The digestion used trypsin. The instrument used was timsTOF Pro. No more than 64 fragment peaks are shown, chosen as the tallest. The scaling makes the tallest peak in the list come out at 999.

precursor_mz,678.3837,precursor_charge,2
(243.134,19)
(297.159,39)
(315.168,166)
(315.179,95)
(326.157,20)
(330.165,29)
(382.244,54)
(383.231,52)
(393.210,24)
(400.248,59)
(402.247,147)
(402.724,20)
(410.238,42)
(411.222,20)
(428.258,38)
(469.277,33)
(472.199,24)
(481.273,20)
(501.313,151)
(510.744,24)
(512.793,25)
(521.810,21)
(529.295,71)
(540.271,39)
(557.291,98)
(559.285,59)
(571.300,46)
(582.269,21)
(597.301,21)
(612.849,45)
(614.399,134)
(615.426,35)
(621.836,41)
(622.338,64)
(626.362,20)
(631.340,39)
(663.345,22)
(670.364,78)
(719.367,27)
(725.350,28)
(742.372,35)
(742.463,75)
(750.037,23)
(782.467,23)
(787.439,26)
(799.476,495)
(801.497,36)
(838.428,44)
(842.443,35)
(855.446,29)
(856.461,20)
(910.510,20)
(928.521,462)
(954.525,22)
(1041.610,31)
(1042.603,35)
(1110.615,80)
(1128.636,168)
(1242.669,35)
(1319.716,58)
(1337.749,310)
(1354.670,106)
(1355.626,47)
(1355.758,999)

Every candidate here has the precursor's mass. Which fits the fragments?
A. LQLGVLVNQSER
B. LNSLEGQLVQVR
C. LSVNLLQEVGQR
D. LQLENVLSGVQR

B, namely LNSLEGQLVQVR.

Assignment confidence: secure
Fragment annotation: y3 +QVR 402.247 | y4 +V 501.313 | y5 +L 614.399 | y6 +Q 742.463 | y7 +G 799.476 | y7^2 400.248 | y8 +E 928.521 | y9 +L 1041.610 | y10 +S 1128.636 | y11 +N 1242.669 | y11^2 621.836 | b3 +LNS 315.168 | b4 +L 428.258 | b5 +E 557.291 | b7 +GQ 742.372 | b8 +L 855.446 | b9 +V 954.525 | y7-17 782.467 | y8-18 910.510 | y9-17^2 512.793 | y10-18 1110.615 | y11-18^2 612.849 | b3-18 297.159 | b4-18 410.238 | b4-17 411.222 | b5-17 540.271 | b7-17 725.350 | b8-17 838.428 | a5 529.295 | precursor 1355.758 | internal LE 243.134 | internal SLE 330.165 | internal QLVQ 469.277